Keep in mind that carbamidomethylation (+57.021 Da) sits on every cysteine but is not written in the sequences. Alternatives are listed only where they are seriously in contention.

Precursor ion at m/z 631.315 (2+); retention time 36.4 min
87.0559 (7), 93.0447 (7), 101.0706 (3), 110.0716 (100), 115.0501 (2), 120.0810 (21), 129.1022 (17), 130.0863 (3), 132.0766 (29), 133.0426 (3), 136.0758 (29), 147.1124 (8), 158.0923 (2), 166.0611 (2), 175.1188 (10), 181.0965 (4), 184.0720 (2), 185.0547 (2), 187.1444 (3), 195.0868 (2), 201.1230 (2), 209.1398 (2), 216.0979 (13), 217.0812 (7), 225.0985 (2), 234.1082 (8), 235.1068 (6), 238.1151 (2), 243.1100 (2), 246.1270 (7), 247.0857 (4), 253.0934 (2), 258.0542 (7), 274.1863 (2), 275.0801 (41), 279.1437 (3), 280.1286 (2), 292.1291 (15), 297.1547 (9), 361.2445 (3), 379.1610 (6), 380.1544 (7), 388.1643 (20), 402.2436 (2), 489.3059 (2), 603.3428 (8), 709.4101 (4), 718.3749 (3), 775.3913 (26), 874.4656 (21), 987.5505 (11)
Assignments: 275.0801 is b2 | 775.3913 is y7 | 874.4656 is y8 | 388.1643 is b3 | 129.1022 is y1-H2O | 987.5505 is y9 | 147.1124 is y1 | 603.3428 is y5 | 87.0559 is a1 | 258.0542 is b2-NH3 | 247.0857 is a2 | 130.0863 is y1-NH3 | 133.0426 is Imm-C(cam) | 361.2445 is y3 | 718.3749 is y6 | 101.0706 is Imm-Q | 489.3059 is y4
Peptide candidates:
* NCLVGDNQTIK	secure
Calculated monoisotopic mass: 1260.6132 Da
Intensity explained: 37%
From protein: Tyrosine-protein kinase (DPMN_113413, A0A9D4QRJ1)
Species: Dreissena polymorpha
Observed mass: 1260.615 Da

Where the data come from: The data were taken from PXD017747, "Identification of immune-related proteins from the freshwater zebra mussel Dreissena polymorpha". Biological source: Dreissena polymorpha. Enzyme: trypsin. The mass spectrometer used for acquisition was Q Exactive HF.